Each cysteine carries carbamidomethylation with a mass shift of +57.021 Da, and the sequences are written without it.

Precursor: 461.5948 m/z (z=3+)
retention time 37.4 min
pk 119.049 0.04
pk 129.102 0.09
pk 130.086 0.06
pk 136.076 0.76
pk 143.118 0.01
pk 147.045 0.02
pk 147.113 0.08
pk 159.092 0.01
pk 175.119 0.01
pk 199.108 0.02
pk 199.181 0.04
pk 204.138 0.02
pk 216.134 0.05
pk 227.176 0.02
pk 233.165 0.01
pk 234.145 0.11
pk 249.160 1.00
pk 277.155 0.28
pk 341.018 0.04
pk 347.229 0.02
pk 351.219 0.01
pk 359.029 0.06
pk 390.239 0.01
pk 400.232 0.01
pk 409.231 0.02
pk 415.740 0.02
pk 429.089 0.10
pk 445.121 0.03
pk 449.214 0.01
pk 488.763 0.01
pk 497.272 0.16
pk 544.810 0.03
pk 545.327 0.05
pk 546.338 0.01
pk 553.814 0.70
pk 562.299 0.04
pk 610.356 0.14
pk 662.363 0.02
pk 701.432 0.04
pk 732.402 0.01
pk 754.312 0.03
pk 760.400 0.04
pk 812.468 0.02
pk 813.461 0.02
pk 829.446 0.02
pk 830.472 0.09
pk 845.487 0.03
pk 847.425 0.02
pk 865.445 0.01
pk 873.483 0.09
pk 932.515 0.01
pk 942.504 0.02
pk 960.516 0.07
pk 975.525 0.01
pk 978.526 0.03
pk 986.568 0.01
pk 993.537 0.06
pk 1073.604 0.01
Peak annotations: [(147.113, "y1+"), (234.145, "y2+"), (347.229, "y3+"), (545.327, "y5+"), (701.432, "y6+"), (351.219, "y6++"), (830.472, "y7+"), (415.740, "y7++"), (993.537, "y8+"), (497.272, "y8++"), (553.814, "y9++"), (610.356, "y10++"), (277.155, "b2+"), (390.239, "b3+"), (129.102, "y1-H2O+"), (130.086, "y1-NH3+"), (216.134, "y2-H2O+"), (812.468, "y7-H2O+"), (975.525, "y8-H2O+"), (488.763, "y8-NH3++"), (544.810, "y9-H2O++"), (249.160, "a2+"), (199.108, "int(PT)"), (199.181, "int(LL-CO)"), (227.176, "int(LL)"), (449.214, "int(YER)"), (562.299, "int(LYER)"), (136.076, "immonium Y")]
ID: YLLYERPTLSK
Estimated probability: 0.99
PTMs: none
Elemental formula: C65H103N15O18
Monoisotopic mass: 1381.7606 Da
Precursor mass error: +1.5 ppm
Matched intensity: 82%
Cleavages seen: 9 of 10

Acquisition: In terms of species, the sample is from Homo sapiens. Ions fragmented via HCD.